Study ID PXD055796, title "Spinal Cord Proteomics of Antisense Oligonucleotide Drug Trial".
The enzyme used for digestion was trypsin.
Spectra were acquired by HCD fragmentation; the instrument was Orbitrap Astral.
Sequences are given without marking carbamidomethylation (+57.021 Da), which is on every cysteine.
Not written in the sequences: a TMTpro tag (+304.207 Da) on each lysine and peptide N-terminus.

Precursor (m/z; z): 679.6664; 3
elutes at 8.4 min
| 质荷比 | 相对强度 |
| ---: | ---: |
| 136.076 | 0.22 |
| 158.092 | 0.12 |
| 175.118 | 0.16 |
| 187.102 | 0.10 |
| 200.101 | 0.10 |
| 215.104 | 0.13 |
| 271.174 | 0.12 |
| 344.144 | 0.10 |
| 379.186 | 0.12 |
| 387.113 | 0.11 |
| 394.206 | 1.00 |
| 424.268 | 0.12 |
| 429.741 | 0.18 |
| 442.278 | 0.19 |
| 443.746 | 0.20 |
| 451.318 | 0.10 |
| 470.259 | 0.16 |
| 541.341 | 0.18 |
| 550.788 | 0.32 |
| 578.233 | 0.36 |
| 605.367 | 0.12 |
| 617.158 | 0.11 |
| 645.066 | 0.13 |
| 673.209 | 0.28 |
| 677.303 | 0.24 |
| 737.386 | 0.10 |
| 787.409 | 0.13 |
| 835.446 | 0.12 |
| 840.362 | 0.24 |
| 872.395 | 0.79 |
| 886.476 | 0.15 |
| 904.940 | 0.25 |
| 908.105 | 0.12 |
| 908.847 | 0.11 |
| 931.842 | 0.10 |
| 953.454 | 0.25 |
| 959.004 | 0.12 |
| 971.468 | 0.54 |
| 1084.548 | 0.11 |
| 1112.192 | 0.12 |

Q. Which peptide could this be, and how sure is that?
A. YSN[Deamidated]SDVIIYVGCGER
ID confidence: very likely

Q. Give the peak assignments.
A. 175.118 (y1 +R), 578.233 (y5), 677.303 (y6 +V), 840.362 (y7 +Y), 953.454 (y8 +I), 872.395 (b5), 971.468 (b6 +V), 1084.548 (b7 +I), 158.092 (y1-NH3), 136.076 (immonium Y)

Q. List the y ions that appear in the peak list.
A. y1, y5, y6, y7 and y8.

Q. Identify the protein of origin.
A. V-type proton ATPase catalytic subunit A (ATP6V1A, P38606), residues 266 to 280.

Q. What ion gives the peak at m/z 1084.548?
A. m/z 1084.548, ion b7, the first 7 residues (YSNSDVI), charge 1+.